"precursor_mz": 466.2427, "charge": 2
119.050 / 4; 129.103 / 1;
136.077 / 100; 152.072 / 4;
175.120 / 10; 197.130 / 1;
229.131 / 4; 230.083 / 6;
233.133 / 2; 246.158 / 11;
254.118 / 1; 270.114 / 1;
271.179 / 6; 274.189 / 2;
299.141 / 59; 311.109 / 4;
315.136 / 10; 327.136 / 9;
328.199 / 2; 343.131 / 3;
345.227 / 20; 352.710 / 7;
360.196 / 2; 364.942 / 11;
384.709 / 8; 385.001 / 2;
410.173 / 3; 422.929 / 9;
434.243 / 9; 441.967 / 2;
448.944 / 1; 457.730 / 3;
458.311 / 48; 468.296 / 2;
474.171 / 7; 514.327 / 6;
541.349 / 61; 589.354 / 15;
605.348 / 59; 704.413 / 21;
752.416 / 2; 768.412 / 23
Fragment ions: 175.120 is y1 +R; 246.158 is y2 +A; 345.227 is y3 +V; 458.311 is y4 +L; 605.348 is y5 +M[+15.9949]; 768.412 is y6 +Y; 384.709 is y6^2; 327.136 is b2 +YY; 474.171 is b3 +M[+15.9949]; 229.131 is y2-NH3; 328.199 is y3-NH3; 541.349 is y5-CH4SO; 704.413 is y6-CH4SO; 352.710 is y6-CH4SO^2; 410.173 is b3-CH4SO; 299.141 is a2; 434.243 is precursor-CH4SO^2; 457.730 is precursor-NH3^2; 311.109 is YM[+15.9949] internal; 360.196 is M[+15.9949]LV internal; 136.077 is imm Y
First choice: YYM[+15.9949]LVAR
Confidence: 0.99
Modifications: oxidation on M3 | Calculated monoisotopic mass: 930.4633 Da | Error: +8.1 ppm | Backbone bonds with an ion: 6 of 6 | Protein match: Major facilitator superfamily domain-containing protein 8 (MFSD8, Q8NHS3) | Residues: 133-139 | Observed mass: 930.471 Da

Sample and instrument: The origin of the sample is Homo sapiens. Protein cleavage by trypsin. Note that fragmentation was by HCD.